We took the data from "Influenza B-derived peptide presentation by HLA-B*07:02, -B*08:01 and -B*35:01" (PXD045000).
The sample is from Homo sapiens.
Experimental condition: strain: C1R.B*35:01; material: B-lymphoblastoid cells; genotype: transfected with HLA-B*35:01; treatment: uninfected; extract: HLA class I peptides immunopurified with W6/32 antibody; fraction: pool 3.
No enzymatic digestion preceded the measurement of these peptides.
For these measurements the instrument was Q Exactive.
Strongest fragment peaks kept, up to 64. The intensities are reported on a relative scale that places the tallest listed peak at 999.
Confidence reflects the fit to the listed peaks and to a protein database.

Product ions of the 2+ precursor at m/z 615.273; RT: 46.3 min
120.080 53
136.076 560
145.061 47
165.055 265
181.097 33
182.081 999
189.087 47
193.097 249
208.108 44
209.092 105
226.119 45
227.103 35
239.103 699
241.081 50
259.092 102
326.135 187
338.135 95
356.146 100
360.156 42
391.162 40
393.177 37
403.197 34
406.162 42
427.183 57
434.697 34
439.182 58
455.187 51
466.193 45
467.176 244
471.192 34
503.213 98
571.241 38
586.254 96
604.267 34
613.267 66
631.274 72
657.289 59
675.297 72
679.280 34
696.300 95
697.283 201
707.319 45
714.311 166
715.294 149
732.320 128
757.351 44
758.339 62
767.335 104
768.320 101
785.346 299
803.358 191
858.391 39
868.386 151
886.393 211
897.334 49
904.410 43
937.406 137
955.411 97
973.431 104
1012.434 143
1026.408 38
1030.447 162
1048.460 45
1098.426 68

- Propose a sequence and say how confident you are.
  #1 QPEEFTATSGY	very high, 99%

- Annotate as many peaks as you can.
  - y1+, 182.081
- y2+, 239.103
- y3+, 326.135
- y4+, 427.183
- b2+, 226.119
- b5+, 631.274
- b6+, 732.320
- b7+, 803.358
- b8+, 904.410
- b10+, 1048.460
- b2-H2O+, 208.108
- b2-NH3+, 209.092
- b3-NH3+, 338.135
- b4-H2O+, 466.193
- b4-NH3+, 467.176
- b5-H2O+, 613.267
- b6-H2O+, 714.311
- b6-NH3+, 715.294
- b7-H2O+, 785.346
- b8-H2O+, 886.393
- b9-H2O+, 973.431
- b10-H2O+, 1030.447
- int(SG), 145.061
- int(TS), 189.087
- int(PE), 227.103
- int(EE-H2O), 241.081
- int(EE), 259.092
- int(PEE), 356.146
- int(EEF), 406.162
- int(PEEF), 503.213
- int(PEEFT), 604.267
- int(PEEFTA), 675.297
- Imm-F, 120.080
- Imm-Y, 136.076

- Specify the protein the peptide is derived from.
  Microtubule-associated protein 1B (MAP1B, P46821), residues 1109 to 1119.

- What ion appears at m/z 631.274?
  m/z 631.274 corresponds to b5+, i.e. the first 5 residues (QPEEF), charge 1+.